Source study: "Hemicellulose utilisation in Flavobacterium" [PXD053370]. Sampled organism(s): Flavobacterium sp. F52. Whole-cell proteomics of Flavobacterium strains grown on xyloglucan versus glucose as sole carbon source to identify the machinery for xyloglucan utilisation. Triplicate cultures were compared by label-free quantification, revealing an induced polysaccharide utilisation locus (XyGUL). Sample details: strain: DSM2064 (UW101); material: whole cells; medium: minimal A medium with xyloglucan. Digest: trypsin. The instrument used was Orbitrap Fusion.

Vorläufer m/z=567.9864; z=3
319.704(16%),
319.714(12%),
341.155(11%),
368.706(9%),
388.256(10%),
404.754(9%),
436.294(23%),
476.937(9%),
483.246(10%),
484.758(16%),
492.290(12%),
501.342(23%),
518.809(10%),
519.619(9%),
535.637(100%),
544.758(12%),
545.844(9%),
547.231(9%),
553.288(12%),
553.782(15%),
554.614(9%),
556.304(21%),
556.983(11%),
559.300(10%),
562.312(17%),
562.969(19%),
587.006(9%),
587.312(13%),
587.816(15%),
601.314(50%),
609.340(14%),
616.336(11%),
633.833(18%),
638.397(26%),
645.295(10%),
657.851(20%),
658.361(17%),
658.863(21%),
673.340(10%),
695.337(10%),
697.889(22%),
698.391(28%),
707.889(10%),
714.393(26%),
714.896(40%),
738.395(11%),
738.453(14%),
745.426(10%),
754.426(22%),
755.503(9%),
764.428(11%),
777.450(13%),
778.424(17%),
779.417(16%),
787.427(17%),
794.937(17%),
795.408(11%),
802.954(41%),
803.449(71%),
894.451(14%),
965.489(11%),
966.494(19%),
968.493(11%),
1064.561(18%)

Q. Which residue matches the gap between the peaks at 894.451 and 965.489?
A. gap=71.038; residue=alanine (A); residue mass=71.037

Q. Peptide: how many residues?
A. The peptide is 15 residues long.

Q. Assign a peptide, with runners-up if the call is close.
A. PPLKLDDDAVHLLQK [very high, 99%]

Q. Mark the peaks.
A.
319.704 → y5^2+
388.256 → y3
404.754 → y7^2+
436.294 → b4
483.246 → b9^2+
492.290 → internal HLLQ
501.342 → y4
535.637 → y14^3+
562.312 → p-17^3+
601.314 → b11^2+
633.833 → y11^2+
638.397 → y5
657.851 → b12^2+
697.889 → y12^2+
698.391 → y12^2+ 13C
714.393 → b13^2+
714.896 → b13^2+ 13C
745.426 → y13-18^2+
754.426 → y13^2+
778.424 → b14^2+
779.417 → b7
802.954 → y14^2+
803.449 → y14^2+ 13C
894.451 → b8
965.489 → b9
1064.561 → b10